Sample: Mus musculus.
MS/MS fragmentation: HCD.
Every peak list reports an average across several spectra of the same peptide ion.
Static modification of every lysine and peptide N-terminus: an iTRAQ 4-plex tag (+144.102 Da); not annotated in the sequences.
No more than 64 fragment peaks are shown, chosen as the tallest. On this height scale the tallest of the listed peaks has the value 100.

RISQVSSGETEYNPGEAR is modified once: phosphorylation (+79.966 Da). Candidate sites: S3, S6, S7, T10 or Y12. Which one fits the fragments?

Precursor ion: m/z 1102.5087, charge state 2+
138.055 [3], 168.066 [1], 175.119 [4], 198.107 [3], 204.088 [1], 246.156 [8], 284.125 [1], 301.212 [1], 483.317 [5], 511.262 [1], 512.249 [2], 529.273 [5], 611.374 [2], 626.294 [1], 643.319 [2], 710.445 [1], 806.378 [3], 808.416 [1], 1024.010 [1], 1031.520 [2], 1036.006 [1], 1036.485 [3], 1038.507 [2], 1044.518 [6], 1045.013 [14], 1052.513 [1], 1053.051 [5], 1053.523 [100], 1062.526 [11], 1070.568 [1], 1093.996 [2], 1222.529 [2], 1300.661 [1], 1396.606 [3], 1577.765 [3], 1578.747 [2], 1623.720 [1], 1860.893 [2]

A fit to b5+ at 808.416, y13+ at 1396.606 and y15+ at 1623.720 is obtained with S3 and not with S6. The signal assigned to b5+ at 808.416, y13+ at 1396.606 and y15+ at 1623.720 is compatible with S3 and not with S7. The fragment evidence, y9+ at 1036.485, y11+ at 1222.529 and y13+ at 1396.606, agrees with S3 but not with T10. The modification resides on S3; written in full, RIS[Phospho]QVSSGETEYNPGEAR.

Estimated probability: 0.99
Annotated peaks: 175.119: y1+ | 246.156: y2+ | 284.125: int PGE | 301.212: b1+ | 483.317: b3-H3PO4+ | 511.262: y5-H2O+ | 512.249: y5-NH3+ | 529.273: y5+ | 611.374: b4-H3PO4+ | 626.294: y6-NH3+ | 643.319: y6+ | 710.445: b5-H3PO4+ | 806.378: y7+ | 808.416: b5+ | 1036.485: y9+ | 1053.523: prec-H3PO4++ | 1070.568: b9-H3PO4+ | 1093.996: prec-NH3++ | 1222.529: y11+ | 1300.661: b11-H3PO4+ | 1396.606: y13+ | 1577.765: b13-H3PO4+ | 1578.747: b13-H3PO4+ isotope | 1623.720: y15+ | 1860.893: b16-H3PO4+